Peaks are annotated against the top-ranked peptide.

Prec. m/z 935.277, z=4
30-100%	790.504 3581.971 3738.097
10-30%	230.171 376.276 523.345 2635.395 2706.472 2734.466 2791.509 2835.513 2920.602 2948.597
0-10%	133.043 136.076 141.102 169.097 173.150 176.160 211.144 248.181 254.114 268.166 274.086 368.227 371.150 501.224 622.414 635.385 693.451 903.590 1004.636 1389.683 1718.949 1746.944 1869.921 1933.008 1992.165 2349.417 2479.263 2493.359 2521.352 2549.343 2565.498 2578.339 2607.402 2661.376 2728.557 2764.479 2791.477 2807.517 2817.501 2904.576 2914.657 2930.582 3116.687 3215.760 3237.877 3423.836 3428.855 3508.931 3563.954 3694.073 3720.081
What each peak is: y1 at 376.28, y2 at 523.35, y3 at 622.41, y4 at 693.45, y5 at 790.50, y6 at 903.59, y7 at 1004.64, y15 at 1992.17, y16 at 2349.42, y18 at 2565.50, y19 at 2728.56, y21 at 2914.66, y24 at 3237.88, b2 at 274.09, b4 at 501.22, b12 at 1389.68, b13 at 1746.94, b15 at 1933.01, b19 at 2521.35, b20 at 2635.40, b21 at 2734.47, b22 at 2835.51, b23 at 2948.60, b25 at 3116.69, b26 at 3215.76, b22-H2O at 2817.50, b23-H2O at 2930.58, a13 at 1718.95, a19 at 2493.36, a20 at 2607.40, a21 at 2706.47, a22 at 2807.52, a23 at 2920.60, precursor at 3738.10, internal PA-CO at 141.10, internal PA at 169.10, internal PL at 211.14, internal PAV at 268.17, Imm-C(cam) at 133.04, Imm-Y at 136.08, cleaved tag at 230.17
Peptide call: (ac)-AC(cam)ARPLISVYSEK(tmt)GESSGK(tmt)NVTLPAVFK(tmt)
Match confidence: very high
Next best: n/a
PTMs: acetylation on the N-terminus, carbamidomethylation on C2, a TMT 6/10/11-plex tag on K13, a TMT 6/10/11-plex tag on K19 and a TMT 6/10/11-plex tag on K28
Elemental formula: C159[13C]12H280N39[15N]3O48S
Calculated mass: 3737.0795 Da
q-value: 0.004
Protein match: Large ribosomal subunit protein uL4 (RPL4, P36578)
Residues: 2-29
Organism: Homo sapiens
Neutral mass: 3737.079 Da
Order not fixed by the main ion series: A1-C2, A3-R4, P5-I7, S8-V9, S11-E12, G14-E15, S16-K19

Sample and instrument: The sample analysed here came from Homo sapiens. Peptides were produced with trypsin as the protease. The instrument used was Q Exactive HF-X. Fragments with a clear isotope pattern were recalculated as singly charged ions.